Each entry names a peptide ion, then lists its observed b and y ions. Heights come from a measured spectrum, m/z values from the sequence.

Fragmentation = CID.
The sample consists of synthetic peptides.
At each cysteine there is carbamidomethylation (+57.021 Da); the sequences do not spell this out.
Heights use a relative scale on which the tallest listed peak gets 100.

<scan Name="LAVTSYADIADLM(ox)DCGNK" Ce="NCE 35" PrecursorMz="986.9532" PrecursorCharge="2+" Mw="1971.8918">
<mz_values>284.197 318.177 385.245 472.277 478.208 520.213 593.235 634.268 635.340 669.787 706.377 740.270 751.319 794.835 821.404 845.358 853.354 894.893 930.411 934.488 968.381 1005.525 1039.418 1120.552 1152.502 1233.636 1267.529 1338.566 1380.672 1495.698 1501.630 1588.662 1655.729 1689.709 1712.751 1788.778 1826.794 1859.815</mz_values>
<intensity_values>1 3 3 3 12 2 23 1 8 1 9 36 3 3 24 16 28 9 3 29 99 14 100 14 28 10 44 37 8 5 13 12 4 4 1 1 3 1</intensity_values>
<ion>"b3" "y3" "b4" "b5" "y4" "y9(2+)" "y5" "y11(2+)" "b6" "y12(2+)" "b7" "y6" "y13(2+)" "y14(2+)" "b8" "y15(2+)" "y7" "y16(2+)" "y17(2+)" "b9" "y8" "b10" "y9" "b11" "y10" "b12" "y11" "y12" "b13" "b14" "y13" "y14" "b15" "y15" "b16" "y16" "b17" "y17"</ion>
</scan>

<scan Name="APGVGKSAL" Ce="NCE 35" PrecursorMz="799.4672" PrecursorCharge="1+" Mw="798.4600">
<mz_values>226.119 290.171 325.187 382.208 418.266 475.287 510.303 574.356 597.336 631.377 668.373 728.430</mz_values>
<intensity_values>1 1 14 13 10 25 59 10 24 64 100 18</intensity_values>
<ion>"b3" "y3" "b4" "b5" "y4" "y5" "b6" "y6" "b7" "y7" "b8" "y8"</ion>
</scan>

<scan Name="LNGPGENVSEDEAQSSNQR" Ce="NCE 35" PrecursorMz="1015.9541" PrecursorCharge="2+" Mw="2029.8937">
<mz_values>303.178 417.220 439.230 504.252 568.273 582.250 591.284 675.300 719.343 781.384 790.380 825.354 868.416 873.880 902.391 919.423 959.412 997.458 1034.450 1112.485 1163.492 1241.528 1250.524 1312.565 1349.593 1440.624 1463.636 1527.656 1592.678 1614.688 1649.700 1746.753 1803.774 1856.789</mz_values>
<intensity_values>2 7 2 14 2 1 55 2 30 6 37 1 4 50 100 48 7 14 53 15 22 3 90 4 19 13 21 2 6 2 3 2 1 3</intensity_values>
<ion>"y2" "y3" "b5" "y4" "b6" "y10(2+)" "y5" "y12(2+)" "y6" "b8" "y7" "y15(2+)" "b9" "y16(2+)" "y17(2+)" "y8" "y18(2+)" "b10" "y9" "b11" "y10" "b12" "y11" "b13" "y12" "b14" "y13" "b15" "y14" "b16" "y15" "y16" "y17" "b18"</ion>
</scan>

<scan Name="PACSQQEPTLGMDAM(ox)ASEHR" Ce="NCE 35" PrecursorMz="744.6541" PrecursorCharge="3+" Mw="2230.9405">
<mz_values>221.114 300.148 312.178 329.128 409.185 416.160 441.220 528.253 532.218 544.218 560.729 599.290 617.271 672.277 716.321 746.325 780.843 801.320 817.362 844.872 898.372 908.901 932.389 952.417 999.420 1029.422 1032.433 1063.430 1112.504 1120.451 1169.526 1233.535 1300.566 1334.583 1431.635 1560.678</mz_values>
<intensity_values>1 3 13 12 2 9 8 28 6 14 21 36 18 27 100 1 17 57 4 17 5 7 5 30 18 10 39 5 15 19 5 2 2 1 6 1</intensity_values>
<ion>"y3(2+)" "y5(2+)" "y2" "b3" "y7(2+)" "b4" "y3" "y4" "y9(2+)" "b5" "y10(2+)" "y5" "y11(2+)" "b6" "y13(2+)" "y6" "y14(2+)" "b7" "y7" "y15(2+)" "b8" "y16(2+)" "y8" "y17(2+)" "b9" "b19(2+)" "y18(2+)" "y9" "b10" "y10" "b11" "y11" "b12" "y12" "y13" "y14"</ion>
</scan>

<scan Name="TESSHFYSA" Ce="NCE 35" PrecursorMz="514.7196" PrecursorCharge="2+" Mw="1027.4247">
<mz_values>177.087 231.098 271.614 318.130 340.150 345.148 356.158 405.162 426.680 464.196 470.196 487.219 542.221 624.278 689.289 711.310 798.342 852.352 939.384</mz_values>
<intensity_values>27 29 1 1 8 3 2 2 43 5 100 16 5 6 10 4 63 59 9</intensity_values>
<ion>"y2" "b2" "b5(2+)" "b3" "y3" "b6(2+)" "y6(2+)" "b4" "b7(2+)" "y8(2+)" "b8(2+)" "y4" "b5" "y5" "b6" "y6" "y7" "b7" "b8"</ion>
</scan>

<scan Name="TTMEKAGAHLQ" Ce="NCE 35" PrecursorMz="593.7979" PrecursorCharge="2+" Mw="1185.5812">
<mz_values>203.103 260.160 263.143 296.144 334.143 360.173 362.709 397.219 427.230 463.186 464.221 468.257 492.750 520.763 525.278 543.274 596.315 662.318 719.339 724.410 790.376 853.453 927.435 984.493 1040.519 1085.541</mz_values>
<intensity_values>12 25 1 1 3 1 6 24 5 20 46 10 100 64 46 32 6 20 7 56 15 41 47 41 30 1</intensity_values>
<ion>"b2" "y2" "y5(2+)" "b5(2+)" "b3" "b7(2+)" "y7(2+)" "y3" "y8(2+)" "b4" "b9(2+)" "y4" "y9(2+)" "b10(2+)" "y5" "y10(2+)" "y6" "b6" "b7" "y7" "b8" "y8" "b9" "y9" "b10" "y10"</ion>
</scan>

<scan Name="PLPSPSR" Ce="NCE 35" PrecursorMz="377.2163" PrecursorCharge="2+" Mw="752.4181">
<mz_values>175.119 211.144 262.151 272.148 308.197 328.690 359.204 395.229 446.236 492.282 543.289 579.314 656.373</mz_values>
<intensity_values>1 35 1 18 1 2 2 1 1 1 100 1 1</intensity_values>
<ion>"y1" "b2" "y2" "y5(2+)" "b3" "y6(2+)" "y3" "b4" "y4" "b5" "y5" "b6" "y6"</ion>
</scan>

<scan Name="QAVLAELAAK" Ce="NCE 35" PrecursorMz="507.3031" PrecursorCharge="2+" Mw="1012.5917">
<mz_values>147.113 200.103 218.150 266.160 289.187 299.171 301.679 358.221 402.271 407.755 412.255 443.274 483.293 531.314 602.351 612.335 715.435 725.419 796.456 814.503 867.493 885.540</mz_values>
<intensity_values>1 8 9 1 9 13 1 11 19 14 4 1 2 69 100 1 53 1 2 23 3 9</intensity_values>
<ion>"y1" "b2" "y2" "y5(2+)" "y3" "b3" "y6(2+)" "y7(2+)" "y4" "y8(2+)" "b4" "y9(2+)" "b5" "y5" "y6" "b6" "y7" "b7" "b8" "y8" "b9" "y9"</ion>
</scan>